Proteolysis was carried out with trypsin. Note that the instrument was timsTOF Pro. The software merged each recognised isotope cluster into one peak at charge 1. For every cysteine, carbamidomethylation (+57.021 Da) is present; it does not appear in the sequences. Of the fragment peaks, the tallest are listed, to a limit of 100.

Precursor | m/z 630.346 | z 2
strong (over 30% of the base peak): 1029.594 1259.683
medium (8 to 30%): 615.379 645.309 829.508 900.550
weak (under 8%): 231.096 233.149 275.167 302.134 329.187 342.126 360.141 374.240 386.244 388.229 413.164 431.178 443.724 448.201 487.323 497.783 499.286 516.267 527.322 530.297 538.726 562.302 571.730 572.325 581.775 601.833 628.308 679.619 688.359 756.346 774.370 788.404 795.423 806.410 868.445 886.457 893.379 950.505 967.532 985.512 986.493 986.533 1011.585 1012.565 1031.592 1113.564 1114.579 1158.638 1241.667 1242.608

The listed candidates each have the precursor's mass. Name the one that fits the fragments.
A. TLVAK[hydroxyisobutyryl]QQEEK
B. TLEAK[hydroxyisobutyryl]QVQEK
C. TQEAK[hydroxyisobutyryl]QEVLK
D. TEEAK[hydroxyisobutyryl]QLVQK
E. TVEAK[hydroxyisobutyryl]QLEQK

D. A count of matched b and y ions gives 2 for A, 2 for B, 2 for C, 16 for D and 5 for E.

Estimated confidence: 90%
Peaks accounted for:
275.167  y2+
374.240  y3+
487.323  y4+
615.379  y5+
829.508  y6+
900.550  y7+
1029.594  y8+
1158.638  y9+
231.096  b2+
360.141  b3+
431.178  b4+
645.309  b5+
886.457  b7+
443.724  b7++
985.512  b8+
1113.564  b9+
1011.585  y8-H2O+
1012.565  y8-NH3+
342.126  b3-H2O+
413.164  b4-H2O+
756.346  b6-NH3+
868.445  b7-H2O+
1259.683  p+